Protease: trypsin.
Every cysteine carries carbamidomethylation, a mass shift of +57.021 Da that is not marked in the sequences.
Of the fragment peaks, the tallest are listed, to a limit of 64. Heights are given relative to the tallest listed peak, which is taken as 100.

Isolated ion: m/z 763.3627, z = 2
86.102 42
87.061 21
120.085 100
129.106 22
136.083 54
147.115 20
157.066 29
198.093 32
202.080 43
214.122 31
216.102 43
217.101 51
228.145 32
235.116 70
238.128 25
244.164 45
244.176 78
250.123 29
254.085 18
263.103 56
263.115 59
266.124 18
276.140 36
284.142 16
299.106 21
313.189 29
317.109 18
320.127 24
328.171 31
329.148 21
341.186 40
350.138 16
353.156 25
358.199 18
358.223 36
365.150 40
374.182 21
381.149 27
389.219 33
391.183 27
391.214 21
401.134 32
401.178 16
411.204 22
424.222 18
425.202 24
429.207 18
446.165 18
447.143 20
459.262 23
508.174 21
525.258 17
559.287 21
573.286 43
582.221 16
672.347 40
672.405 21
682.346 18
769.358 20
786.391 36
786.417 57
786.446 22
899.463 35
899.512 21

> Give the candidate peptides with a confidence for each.
FDSNYLNVNTNPK
Estimated confidence: 0.99

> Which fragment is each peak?
ion	m/z
a1	120.09
a2	235.12
y7	786.42
b2	263.10
y2	244.16
y5	573.29
y3-NH3	341.19
y6	672.35
int SNY	365.15
y6-NH3(2+)	328.17
y4	459.26
y1-H2O	129.11
y8	899.51
y7-NH3	769.36
y1	147.12
b4-NH3	447.14
b4-H2O	446.17
int DSN	317.11
y3	358.20
int NVNT	429.21
b3	350.14